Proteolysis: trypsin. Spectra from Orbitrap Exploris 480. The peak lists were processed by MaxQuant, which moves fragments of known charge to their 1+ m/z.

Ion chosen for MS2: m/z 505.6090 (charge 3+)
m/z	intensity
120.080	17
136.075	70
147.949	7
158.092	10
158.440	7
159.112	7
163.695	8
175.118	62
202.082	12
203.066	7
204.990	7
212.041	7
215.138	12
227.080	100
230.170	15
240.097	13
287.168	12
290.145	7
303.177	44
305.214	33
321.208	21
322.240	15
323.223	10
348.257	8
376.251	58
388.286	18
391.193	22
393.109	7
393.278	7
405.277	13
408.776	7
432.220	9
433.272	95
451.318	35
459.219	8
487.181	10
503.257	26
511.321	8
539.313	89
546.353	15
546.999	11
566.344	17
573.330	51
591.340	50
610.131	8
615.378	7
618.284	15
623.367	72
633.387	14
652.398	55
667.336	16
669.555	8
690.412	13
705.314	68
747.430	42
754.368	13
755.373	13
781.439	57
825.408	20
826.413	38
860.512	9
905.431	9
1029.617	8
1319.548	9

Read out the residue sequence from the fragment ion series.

The precursor appears at m/z 505.6090 with charge 3+; its neutral mass is 1513.805 Da.

The y series goes from the C-terminus, and its starting value is water plus a proton (19.018):
y1 175.118: +156.100 = R
y2 290.145: +115.027 = D
y3 391.193: +101.048 = T
y5 667.336: +276.143 = a gap that could be L/I + Y
y6 754.368: +87.032 = S
y7 825.408: +71.040 = A
Difference between MH+ and the last y ion: 689.40 = unidentified residues

Reading from the N-terminal end, the b series starts at a proton (1.007):
b1 376.251: +375.244 = A with the terminal +304.21
b3 591.340: +215.089 = a gap that could be N + T, or Q + S
b4 690.412: +99.072 = V

From these steps alone: (tmtpro)-A<215.089>VAS<276.143>TDR.

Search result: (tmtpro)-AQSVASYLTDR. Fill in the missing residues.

QS weighs 215.091, for the gap of 215.089.
YL weighs 276.147, for the gap of 276.143.
Peptide mass: 1513.806 Da (calculated).

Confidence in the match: near certain, 99%
Matched peaks:
175.118	y_1
290.145	y_2
391.193	y_3
667.336	y_5
754.368	y_6
825.408	y_7
376.251	b_1
591.340	b_3
690.412	b_4
158.092	y_1-NH3
573.330	b_3-H2O
348.257	a_1
136.075	Imm-Y
305.214	intact tag